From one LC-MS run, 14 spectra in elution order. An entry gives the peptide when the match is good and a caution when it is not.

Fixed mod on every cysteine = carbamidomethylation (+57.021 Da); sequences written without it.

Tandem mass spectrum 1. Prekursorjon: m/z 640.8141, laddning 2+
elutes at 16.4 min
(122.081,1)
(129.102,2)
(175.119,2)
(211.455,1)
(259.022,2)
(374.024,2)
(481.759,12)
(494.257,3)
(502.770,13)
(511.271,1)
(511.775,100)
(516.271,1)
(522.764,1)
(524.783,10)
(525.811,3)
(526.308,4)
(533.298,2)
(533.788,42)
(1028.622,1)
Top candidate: none found

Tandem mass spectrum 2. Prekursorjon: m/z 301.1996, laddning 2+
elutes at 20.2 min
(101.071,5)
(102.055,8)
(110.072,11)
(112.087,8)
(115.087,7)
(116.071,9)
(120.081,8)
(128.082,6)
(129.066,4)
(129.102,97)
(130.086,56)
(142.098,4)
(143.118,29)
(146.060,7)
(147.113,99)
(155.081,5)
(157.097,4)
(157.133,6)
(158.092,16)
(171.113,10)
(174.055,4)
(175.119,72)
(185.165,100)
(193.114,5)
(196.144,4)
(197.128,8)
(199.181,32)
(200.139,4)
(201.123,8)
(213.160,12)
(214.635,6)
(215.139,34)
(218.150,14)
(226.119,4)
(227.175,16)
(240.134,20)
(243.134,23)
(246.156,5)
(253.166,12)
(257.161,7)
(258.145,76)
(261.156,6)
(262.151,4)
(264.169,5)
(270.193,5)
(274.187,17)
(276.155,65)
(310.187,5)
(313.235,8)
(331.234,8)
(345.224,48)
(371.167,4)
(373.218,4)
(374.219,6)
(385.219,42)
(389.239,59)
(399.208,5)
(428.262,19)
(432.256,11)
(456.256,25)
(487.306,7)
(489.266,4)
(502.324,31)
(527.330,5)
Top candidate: not identified

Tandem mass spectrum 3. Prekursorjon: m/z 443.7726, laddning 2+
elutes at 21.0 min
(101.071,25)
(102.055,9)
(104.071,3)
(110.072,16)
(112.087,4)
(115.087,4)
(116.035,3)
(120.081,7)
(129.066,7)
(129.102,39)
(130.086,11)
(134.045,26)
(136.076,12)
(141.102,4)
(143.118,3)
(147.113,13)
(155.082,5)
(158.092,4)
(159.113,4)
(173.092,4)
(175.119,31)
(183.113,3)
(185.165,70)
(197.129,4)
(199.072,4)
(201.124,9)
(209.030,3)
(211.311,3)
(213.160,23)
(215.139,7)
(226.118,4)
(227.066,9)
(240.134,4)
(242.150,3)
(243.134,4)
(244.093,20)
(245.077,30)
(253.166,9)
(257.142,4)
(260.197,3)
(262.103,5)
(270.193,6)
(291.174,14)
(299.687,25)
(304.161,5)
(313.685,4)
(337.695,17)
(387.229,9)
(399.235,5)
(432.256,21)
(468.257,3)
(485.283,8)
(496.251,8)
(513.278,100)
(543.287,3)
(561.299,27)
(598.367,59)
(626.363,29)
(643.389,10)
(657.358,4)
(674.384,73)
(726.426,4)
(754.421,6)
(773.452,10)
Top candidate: LVLEKER (confidence 95%)
Peak labels: 674.38: y5, 185.17: a2, 175.12: y1, 561.30: y4, 213.16: b2, 432.26: y3, 337.70: y5++, 773.45: y6, 102.06: immonium E, 387.23: y6++, 304.16: y2, 112.09: immonium R-NH3, 657.36: y5-NH3, 158.09: y1-NH3, 543.29: y4-H2O
Another precursor seems to contribute: LRENIQD, charge 2, m/z 444.23; its peaks: 134.05: y1, 262.10: y2, 270.19: b2, 399.24: b3, 513.28: b4, 626.36: b5, 754.42: b6

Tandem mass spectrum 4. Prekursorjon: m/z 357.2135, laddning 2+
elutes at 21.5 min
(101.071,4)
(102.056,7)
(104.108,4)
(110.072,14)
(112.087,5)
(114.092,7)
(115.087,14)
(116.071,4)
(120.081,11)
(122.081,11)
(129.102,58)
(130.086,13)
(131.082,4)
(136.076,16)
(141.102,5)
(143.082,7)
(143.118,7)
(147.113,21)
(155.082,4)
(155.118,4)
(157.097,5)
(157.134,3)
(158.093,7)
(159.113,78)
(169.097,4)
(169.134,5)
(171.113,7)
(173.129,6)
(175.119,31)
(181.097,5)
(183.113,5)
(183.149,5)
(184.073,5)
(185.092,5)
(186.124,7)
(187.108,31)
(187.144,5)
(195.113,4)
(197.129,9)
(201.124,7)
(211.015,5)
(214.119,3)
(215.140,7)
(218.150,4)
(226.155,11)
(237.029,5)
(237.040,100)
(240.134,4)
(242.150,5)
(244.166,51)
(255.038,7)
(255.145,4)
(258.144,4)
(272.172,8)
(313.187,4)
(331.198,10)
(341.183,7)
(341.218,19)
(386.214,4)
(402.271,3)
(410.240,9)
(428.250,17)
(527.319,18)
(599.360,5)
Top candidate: TLASPPK (confidence 85%)
Peak labels: 129.10: y1-H2O, 244.17: y2, 147.11: y1, 341.22: y3, 428.25: y4, 130.09: y1-NH3, 226.16: y2-H2O, 197.13: b2-H2O, 410.24: y4-H2O, 215.14: b2, 187.14: a2

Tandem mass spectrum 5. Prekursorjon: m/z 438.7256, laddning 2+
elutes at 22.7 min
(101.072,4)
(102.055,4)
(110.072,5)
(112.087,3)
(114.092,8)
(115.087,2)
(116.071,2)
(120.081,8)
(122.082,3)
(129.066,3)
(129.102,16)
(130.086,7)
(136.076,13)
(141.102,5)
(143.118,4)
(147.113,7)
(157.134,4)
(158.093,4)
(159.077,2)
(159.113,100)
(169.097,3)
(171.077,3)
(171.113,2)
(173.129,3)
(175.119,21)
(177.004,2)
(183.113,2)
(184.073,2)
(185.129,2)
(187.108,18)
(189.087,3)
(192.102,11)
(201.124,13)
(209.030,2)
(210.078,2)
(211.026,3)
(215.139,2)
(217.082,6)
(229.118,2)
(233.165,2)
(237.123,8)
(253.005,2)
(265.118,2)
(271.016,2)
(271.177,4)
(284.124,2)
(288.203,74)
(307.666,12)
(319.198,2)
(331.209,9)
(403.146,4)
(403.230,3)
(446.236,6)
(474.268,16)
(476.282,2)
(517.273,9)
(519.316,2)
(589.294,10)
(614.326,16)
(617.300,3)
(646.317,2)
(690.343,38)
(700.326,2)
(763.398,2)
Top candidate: SVTDADIR (confidence 95%)
Peak labels: 159.11: a2, 288.20: y2, 690.34: y6, 175.12: y1, 187.11: b2, 474.27: y4, 201.12: internal-VT, 589.29: y5, 217.08: internal-TD, 158.09: y1-NH3, 271.18: y2-NH3, 403.15: internal-TDAD, 403.23: y3, 189.09: internal-TD-CO, 112.09: immonium R-NH3, 173.13: internal-VT-CO, 169.10: b2-H2O, 229.12: internal-DI, 183.11: internal-VT-H2O

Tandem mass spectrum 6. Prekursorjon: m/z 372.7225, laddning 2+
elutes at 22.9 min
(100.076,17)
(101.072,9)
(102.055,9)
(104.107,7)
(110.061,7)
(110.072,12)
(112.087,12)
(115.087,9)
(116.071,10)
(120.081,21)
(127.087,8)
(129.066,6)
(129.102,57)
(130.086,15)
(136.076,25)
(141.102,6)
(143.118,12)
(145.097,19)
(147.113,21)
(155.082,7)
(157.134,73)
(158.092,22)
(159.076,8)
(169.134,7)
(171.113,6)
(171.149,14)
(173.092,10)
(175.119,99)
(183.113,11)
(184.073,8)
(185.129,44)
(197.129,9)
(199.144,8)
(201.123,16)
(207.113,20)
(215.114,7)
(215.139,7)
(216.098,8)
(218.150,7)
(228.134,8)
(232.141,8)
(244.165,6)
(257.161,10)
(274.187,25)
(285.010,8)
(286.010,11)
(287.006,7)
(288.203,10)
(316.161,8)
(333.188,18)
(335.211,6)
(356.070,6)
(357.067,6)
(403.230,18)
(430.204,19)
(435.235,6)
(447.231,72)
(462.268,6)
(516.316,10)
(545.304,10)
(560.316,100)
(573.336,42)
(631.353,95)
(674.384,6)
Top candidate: IAINTGR (confidence 98%)
Peak labels: 560.32: y5, 175.12: y1, 631.35: y6, 157.13: a2, 447.23: y4, 185.13: b2, 158.09: y1-NH3, 430.20: y4-NH3, 333.19: y3, 112.09: immonium R-NH3, 216.10: internal-NT, 316.16: y3-NH3, 228.13: internal-IN, 232.14: y2, 159.08: internal-TG, 215.11: y2-NH3

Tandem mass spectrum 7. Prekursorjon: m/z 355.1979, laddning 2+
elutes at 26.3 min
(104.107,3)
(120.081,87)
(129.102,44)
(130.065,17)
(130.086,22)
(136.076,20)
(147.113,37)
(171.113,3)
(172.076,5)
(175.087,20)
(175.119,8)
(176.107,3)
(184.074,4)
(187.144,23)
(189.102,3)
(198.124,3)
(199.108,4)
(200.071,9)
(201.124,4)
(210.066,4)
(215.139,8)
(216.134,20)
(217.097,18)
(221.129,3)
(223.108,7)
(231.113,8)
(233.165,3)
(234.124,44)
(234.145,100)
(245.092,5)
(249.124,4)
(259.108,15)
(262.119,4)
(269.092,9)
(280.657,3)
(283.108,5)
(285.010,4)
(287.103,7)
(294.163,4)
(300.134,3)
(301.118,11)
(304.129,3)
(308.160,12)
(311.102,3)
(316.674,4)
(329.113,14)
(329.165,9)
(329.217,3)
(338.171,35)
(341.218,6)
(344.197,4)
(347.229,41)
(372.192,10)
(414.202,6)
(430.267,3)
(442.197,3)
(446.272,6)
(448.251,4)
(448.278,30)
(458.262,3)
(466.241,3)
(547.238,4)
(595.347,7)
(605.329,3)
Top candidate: GGFTTVK (confidence 65%)
Peak labels: 120.08: immonium F, 129.10: y1-H2O, 234.12: a3, 347.23: y3, 147.11: y1, 448.28: y4, 130.09: y1-NH3, 595.35: y5, 262.12: b3, 329.22: y3-H2O, 430.27: y4-H2O

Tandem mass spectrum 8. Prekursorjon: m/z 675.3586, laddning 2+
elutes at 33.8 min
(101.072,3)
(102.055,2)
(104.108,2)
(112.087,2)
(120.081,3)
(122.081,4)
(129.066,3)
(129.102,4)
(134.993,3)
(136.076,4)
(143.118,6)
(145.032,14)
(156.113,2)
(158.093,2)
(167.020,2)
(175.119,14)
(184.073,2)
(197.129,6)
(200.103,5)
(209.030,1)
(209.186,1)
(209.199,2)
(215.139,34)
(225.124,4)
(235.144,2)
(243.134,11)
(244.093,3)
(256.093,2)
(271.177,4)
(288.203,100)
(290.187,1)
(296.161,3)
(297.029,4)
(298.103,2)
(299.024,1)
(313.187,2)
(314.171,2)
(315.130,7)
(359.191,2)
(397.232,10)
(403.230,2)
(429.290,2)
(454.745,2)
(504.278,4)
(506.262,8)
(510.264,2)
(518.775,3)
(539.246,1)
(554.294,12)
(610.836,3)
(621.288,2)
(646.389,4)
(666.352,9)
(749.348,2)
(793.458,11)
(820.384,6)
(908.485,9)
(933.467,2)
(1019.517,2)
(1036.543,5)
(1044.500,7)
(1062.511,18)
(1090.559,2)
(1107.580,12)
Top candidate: unknown

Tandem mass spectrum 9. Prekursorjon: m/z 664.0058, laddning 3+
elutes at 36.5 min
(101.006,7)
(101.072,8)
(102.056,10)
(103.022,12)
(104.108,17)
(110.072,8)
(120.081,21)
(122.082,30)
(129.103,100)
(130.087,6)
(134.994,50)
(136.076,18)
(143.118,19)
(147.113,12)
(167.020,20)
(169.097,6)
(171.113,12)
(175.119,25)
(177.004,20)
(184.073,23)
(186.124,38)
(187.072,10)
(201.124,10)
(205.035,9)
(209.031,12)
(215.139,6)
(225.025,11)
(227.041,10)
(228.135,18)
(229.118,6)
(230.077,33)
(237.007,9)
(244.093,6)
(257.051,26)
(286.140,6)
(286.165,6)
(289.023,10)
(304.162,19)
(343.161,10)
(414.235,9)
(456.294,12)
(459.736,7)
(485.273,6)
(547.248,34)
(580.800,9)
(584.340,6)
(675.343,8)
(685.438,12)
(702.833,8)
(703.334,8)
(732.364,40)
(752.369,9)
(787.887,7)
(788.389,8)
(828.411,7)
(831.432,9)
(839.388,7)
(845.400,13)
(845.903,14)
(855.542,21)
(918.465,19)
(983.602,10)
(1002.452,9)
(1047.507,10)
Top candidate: no reliable match

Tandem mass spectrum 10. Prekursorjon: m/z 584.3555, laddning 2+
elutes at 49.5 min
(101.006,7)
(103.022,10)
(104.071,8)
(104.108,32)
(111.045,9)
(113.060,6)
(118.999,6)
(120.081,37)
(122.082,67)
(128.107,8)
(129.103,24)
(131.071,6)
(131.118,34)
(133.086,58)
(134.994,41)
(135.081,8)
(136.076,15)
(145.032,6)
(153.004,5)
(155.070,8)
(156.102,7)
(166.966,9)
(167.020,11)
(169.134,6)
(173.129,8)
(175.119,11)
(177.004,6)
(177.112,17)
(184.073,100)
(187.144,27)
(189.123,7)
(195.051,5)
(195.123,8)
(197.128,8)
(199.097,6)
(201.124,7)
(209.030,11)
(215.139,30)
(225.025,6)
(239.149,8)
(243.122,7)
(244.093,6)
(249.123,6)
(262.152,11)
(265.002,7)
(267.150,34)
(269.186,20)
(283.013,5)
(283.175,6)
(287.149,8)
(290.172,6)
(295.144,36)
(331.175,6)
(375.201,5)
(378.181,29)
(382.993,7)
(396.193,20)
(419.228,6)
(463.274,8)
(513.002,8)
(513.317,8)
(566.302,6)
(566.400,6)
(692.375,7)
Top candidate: no reliable match

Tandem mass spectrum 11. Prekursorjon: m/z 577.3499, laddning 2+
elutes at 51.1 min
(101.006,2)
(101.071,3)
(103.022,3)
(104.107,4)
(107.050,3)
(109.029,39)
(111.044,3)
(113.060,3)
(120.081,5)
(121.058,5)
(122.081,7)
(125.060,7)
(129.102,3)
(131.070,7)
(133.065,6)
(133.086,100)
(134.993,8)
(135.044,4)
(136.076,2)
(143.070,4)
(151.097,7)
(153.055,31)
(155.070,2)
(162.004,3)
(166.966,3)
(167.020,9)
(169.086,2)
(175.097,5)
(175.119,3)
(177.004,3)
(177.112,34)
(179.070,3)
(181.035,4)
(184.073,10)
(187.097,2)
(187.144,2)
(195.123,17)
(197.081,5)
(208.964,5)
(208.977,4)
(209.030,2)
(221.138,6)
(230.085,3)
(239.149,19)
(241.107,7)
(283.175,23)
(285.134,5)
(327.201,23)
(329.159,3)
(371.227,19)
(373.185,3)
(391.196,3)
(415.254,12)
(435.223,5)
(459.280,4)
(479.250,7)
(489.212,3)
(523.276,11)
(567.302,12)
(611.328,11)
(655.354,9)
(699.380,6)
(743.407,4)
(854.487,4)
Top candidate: unknown

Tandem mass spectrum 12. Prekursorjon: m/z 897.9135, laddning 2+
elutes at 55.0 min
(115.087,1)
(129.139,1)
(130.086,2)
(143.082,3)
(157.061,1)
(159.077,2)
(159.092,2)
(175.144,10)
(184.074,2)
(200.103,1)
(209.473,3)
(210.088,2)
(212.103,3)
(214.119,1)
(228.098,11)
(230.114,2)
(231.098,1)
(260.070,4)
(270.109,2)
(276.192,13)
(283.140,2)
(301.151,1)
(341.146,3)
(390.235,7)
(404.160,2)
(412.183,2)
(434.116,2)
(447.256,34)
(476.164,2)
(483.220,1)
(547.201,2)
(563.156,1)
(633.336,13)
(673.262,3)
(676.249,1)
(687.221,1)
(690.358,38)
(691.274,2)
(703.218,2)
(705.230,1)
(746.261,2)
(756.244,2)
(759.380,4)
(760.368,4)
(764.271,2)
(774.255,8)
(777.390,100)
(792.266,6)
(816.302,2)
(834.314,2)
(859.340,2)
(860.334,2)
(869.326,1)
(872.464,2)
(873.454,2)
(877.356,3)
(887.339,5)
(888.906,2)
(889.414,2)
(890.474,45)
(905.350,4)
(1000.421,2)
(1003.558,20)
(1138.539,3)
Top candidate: unidentified

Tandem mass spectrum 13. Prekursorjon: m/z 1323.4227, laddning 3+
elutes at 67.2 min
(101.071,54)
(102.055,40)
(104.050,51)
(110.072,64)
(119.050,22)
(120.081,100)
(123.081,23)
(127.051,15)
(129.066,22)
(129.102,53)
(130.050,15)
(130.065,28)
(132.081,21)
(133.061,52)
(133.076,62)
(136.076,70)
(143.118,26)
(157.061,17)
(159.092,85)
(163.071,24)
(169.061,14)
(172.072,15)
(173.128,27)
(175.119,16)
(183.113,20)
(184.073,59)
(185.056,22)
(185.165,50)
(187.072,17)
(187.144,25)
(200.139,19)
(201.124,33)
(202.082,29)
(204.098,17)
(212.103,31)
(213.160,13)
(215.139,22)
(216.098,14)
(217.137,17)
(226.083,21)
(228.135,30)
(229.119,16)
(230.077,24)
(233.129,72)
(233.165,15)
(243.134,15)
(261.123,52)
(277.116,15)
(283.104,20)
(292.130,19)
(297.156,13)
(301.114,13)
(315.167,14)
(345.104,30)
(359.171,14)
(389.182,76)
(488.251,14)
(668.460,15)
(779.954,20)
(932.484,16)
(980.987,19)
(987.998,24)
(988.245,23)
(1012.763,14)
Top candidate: no peptide assigned

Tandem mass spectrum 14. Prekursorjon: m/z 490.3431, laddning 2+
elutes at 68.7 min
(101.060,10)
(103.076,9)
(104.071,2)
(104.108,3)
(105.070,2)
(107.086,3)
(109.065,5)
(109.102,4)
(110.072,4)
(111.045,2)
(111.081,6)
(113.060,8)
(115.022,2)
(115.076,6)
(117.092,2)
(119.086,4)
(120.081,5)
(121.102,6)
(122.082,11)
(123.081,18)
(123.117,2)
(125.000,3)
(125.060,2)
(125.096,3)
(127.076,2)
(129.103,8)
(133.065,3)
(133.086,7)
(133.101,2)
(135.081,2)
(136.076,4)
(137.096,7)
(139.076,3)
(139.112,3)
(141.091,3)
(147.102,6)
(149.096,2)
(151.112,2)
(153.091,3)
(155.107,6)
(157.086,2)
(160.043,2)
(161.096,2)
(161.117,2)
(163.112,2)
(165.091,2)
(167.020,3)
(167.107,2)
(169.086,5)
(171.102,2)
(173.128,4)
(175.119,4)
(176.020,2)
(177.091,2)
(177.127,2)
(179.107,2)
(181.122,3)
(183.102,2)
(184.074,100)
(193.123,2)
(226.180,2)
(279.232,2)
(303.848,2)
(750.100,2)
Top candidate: unknown

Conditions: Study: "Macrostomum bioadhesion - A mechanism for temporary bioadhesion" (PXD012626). The sample was obtained from Macrostomum lignano. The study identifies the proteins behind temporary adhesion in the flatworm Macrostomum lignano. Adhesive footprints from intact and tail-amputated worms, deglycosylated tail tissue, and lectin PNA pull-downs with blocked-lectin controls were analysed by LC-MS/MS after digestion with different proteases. Sample details: strain: DV1. Proteins were subjected to digestion with trypsin. MS instrument: Q Exactive | fragmentation: HCD.